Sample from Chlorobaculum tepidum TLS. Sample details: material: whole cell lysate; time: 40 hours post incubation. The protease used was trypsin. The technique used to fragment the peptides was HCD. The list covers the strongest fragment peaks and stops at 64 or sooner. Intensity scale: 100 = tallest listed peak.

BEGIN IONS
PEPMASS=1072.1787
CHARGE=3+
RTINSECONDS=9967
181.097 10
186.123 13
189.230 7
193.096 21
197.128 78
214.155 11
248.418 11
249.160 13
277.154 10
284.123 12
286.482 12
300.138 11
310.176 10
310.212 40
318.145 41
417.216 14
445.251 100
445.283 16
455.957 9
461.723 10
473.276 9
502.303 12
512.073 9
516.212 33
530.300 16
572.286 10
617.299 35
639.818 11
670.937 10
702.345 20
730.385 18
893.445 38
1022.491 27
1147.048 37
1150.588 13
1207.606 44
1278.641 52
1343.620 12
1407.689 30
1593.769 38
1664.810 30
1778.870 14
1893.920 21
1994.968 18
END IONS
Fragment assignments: 186.12 (int(GK)); 193.10 (a2); 197.13 (int(PV)); 249.16 (int(LY-28)); 277.15 (int(LY)); 284.12 (int(DPA)); 300.14 (b3-18); 310.21 (int(PVL)); 318.15 (b3); 417.22 (b4); 445.25 (y4); 473.28 (int(YPVL)); 502.30 (a5); 516.21 (int(PAMTD)); 530.30 (b5); 617.30 (y6); 639.82 (y12^2+); 702.35 (int(PVLYND)); 730.39 (y7); 893.45 (y8); 1022.49 (y9); 1147.05 (y21^2+); 1150.59 (y10); 1207.61 (y11); 1278.64 (y12); 1407.69 (y13); 1593.77 (y14); 1664.81 (y15)
Putative IDs:
1. GYPVLYNDPAMTDLAWEAGKEYLGDGNVR (confidence 0.99)
Mods: none
Explained intensity: 81%
Bond coverage: 15 of 28
Organism: Chlorobaculum tepidum
Order not shown by the fragments: G1-P3, Y6-D8, P9-L14, G24-D25, G26-R29